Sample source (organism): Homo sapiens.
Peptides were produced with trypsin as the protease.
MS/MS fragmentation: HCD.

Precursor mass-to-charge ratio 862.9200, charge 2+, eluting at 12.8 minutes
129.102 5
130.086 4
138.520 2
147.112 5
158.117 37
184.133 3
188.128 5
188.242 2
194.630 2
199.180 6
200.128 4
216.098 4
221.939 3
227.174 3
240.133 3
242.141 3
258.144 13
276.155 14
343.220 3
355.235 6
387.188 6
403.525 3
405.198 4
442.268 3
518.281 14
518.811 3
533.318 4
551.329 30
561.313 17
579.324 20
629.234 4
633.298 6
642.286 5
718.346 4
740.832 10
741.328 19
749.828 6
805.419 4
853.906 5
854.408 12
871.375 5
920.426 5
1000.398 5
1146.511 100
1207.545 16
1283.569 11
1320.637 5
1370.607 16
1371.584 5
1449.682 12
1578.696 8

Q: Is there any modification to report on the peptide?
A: Affirmative: deamidation on Q13.

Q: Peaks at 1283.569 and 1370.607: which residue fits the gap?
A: The two peaks differ by 87.038; this matches serine (S), residue mass 87.032.

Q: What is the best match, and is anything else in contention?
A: LIQSHPESAEDLQ(+0.98)EK
Assignment confidence: almost certain

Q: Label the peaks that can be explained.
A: [(1146.511, "y10+"), (551.329, "a5+"), (579.324, "b5+"), (741.328, "y13-NH3++"), (561.313, "b5-H2O+"), (1370.607, "y12+"), (1207.545, "b11+"), (276.155, "y2+"), (518.281, "y4+"), (258.144, "y2-H2O+"), (854.408, "p-NH3++"), (1449.682, "b13+"), (1283.569, "y11+"), (740.832, "y13-H2O++"), (749.828, "y13++"), (199.180, "a2+"), (633.298, "y5+"), (387.188, "y3-H2O+"), (355.235, "b3+"), (920.426, "y8+"), (642.286, "y11++"), (1320.637, "b12+"), (129.102, "y1-H2O+"), (147.112, "y1+"), (853.906, "p-H2O++"), (805.419, "b7+"), (130.086, "y1-NH3+"), (405.198, "y3+"), (216.098, "internal-QS"), (442.268, "b4+"), (227.174, "b2+")]

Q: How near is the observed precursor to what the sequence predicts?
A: Theoretical m/z = 862.9205, thus error = -0.6 ppm.

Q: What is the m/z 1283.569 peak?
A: mz=1283.569; ion=y11+; description=the last 11 residues (HPESAEDLQEK), charge 1+